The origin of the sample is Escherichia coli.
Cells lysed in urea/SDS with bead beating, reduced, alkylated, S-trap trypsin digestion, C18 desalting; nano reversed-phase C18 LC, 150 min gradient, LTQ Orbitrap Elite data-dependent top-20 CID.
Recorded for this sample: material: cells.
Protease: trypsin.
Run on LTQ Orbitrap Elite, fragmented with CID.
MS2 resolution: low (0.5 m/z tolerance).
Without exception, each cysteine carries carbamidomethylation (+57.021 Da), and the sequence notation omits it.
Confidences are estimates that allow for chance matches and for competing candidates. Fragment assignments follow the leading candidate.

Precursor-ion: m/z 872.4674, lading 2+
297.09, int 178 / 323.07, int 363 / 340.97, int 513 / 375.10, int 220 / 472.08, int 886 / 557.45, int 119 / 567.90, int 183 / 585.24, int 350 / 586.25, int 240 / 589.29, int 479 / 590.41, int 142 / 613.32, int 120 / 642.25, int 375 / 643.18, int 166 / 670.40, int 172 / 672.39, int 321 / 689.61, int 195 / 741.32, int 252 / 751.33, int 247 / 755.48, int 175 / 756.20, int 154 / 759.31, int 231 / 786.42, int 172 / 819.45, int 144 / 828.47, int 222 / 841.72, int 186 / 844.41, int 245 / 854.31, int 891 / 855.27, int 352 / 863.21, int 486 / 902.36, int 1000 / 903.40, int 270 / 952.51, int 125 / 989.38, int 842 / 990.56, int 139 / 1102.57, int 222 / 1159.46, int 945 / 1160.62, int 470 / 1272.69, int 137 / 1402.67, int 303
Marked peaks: 902.36 [y8+] | 989.38 [y9+] | 1102.57 [y10+] | 1159.46 [y11+] | 1272.69 [y12+] | 340.97 [b3+] | 472.08 [b4+] | 585.24 [b5+] | 642.25 [b6+] | 755.48 [b7+] | 323.07 [b3-H2O+] | 863.21 [p-H2O++] | 643.18 [b6+ isotope] | 903.40 [y8+ isotope] | 990.56 [y9+ isotope] | 1160.62 [y11+ isotope]
Top hit: (-17.03)-QTQMIGLSPGMTQLKK [0.90]
Theoretical neutral mass: 1742.9059 Da
Matched intensity: 55%
Cleavages seen: 6 of 15
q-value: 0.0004
Protein: Anaerobic nitric oxide reductase transcription regulator NorR (norR, Q8X854)
Neutral mass: 1742.920 Da